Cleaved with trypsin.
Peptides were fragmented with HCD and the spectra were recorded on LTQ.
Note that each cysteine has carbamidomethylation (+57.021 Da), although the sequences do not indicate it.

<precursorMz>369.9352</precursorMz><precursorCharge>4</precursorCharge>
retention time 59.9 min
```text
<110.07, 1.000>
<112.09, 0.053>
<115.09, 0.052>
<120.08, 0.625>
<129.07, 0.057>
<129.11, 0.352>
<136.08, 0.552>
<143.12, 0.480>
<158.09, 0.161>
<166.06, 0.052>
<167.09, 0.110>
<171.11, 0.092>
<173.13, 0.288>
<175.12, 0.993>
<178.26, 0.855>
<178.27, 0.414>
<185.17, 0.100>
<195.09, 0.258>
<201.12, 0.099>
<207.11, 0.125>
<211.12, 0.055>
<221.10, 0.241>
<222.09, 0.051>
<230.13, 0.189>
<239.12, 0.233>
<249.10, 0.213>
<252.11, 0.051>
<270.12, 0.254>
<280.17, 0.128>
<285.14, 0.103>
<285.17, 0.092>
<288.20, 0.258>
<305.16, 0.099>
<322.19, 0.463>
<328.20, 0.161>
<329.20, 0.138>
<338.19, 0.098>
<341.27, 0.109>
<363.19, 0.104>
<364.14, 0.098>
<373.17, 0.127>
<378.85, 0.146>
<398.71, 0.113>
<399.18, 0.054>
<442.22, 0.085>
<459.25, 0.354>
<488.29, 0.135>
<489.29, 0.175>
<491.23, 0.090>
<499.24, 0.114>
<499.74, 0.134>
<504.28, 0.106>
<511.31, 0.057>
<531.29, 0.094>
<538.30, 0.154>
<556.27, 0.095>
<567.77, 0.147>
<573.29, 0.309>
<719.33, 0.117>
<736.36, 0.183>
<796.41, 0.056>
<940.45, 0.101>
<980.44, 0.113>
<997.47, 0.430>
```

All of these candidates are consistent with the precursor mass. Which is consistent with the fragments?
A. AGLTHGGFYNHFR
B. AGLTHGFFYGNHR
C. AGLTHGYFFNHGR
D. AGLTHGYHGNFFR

A, that is, AGLTHGGFYNHFR. Per candidate, the matched b and y ions number 13 for A, 7 for B, 7 for C and 8 for D.

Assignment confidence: confident, 99%
Ions assigned:
* 110.07 = H immonium
* 112.09 = R-NH3 immonium
* 120.08 = F immonium
* 129.07 = b2
* 136.08 = Y immonium
* 143.12 = GL-CO internal
* 158.09 = y1-NH3
* 167.09 = HG-CO internal
* 171.11 = GL internal
* 175.12 = y1
* 195.09 = HG internal
* 211.12 = TH-CO internal
* 221.10 = TH-H2O internal
* 230.13 = y3²⁺
* 239.12 = TH internal
* 252.11 = NH internal
* 285.14 = HF internal
* 305.16 = y2-NH3
* 322.19 = y2
* 378.85 = y9³⁺
* 399.18 = NHF internal
* 442.22 = y6²⁺
* 459.25 = y3
* 499.24 = y8²⁺
* 499.74 = y8²⁺ 13C
* 556.27 = y4-NH3
* 567.77 = y9²⁺
* 573.29 = y4
* 719.33 = y5-NH3
* 736.36 = y5
* 940.45 = y7
* 980.44 = y8-NH3
* 997.47 = y8